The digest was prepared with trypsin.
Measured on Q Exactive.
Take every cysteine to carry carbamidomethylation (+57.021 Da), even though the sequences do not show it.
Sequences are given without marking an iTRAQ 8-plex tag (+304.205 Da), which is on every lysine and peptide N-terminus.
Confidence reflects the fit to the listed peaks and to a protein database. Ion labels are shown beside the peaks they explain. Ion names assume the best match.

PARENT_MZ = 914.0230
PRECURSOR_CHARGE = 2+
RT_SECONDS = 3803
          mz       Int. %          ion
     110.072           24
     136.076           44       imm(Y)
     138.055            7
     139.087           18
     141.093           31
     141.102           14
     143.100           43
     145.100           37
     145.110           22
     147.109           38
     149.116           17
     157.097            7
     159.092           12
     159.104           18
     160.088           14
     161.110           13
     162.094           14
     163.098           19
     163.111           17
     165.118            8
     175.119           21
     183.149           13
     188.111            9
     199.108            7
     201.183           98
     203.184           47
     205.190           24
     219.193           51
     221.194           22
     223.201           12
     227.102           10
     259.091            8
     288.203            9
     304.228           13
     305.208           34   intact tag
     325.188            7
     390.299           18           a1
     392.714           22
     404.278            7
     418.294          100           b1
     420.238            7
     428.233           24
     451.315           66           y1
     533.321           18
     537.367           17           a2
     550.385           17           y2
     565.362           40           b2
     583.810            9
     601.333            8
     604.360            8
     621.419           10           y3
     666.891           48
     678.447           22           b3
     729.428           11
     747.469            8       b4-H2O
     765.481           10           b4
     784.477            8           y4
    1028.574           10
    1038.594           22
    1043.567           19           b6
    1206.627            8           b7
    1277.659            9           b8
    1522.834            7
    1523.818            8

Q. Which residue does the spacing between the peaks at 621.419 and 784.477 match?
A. The difference is 163.058, which corresponds to tyrosine (Y), residue mass 163.063.

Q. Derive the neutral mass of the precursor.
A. 1826.031 Da, where the mass equals 2 times (m/z − 1.00728).

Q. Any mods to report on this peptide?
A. No, there is none to report.

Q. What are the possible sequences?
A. LFLSYDYAVK
ID confidence: near certain, 99%

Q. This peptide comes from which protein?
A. Prenylcysteine oxidase 1 (PCYOX1, Q9UHG3), residues 421 to 430.